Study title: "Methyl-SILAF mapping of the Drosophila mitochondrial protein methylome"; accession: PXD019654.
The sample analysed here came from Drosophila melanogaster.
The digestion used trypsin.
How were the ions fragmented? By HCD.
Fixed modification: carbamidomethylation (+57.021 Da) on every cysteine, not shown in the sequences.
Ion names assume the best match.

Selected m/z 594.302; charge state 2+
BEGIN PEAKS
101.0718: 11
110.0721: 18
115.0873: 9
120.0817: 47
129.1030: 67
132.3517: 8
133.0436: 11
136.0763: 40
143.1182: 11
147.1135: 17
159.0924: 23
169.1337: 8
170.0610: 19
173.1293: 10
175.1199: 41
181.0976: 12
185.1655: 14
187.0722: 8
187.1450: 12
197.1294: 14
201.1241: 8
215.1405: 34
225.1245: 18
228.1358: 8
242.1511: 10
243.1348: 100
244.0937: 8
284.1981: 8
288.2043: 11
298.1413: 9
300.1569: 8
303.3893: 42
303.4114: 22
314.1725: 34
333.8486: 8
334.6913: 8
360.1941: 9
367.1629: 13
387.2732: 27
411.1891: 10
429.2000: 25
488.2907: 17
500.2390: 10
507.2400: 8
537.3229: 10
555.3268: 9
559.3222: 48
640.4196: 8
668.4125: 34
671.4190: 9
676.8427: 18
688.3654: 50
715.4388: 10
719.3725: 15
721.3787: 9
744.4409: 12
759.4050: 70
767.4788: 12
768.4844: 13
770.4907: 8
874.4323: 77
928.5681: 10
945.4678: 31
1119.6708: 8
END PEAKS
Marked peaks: y1 +R (175.1199) | y2 +L (288.2043) | y3 +V (387.2732) | y5 +GD (559.3222) | y6 +E (688.3654) | y7 +A (759.4050) | y8 +D (874.4323) | y9 +A (945.4678) | b2 +[+27.9949]-TL (243.1348) | b3 +A (314.1725) | b4 +D (429.2000) | b5 +A (500.2390) | b2-H2O (225.1245) | b4-H2O (411.1891) | a2 (215.1405) | internal-AD (187.0722) | internal-LAD (300.1569)
Best hit: [+27.9949]-TLADAEGDVLR, high, 85%
Mods: formylation on the N-terminus
Formula: C49H82N14O20
Neutral mass: 1186.589 Da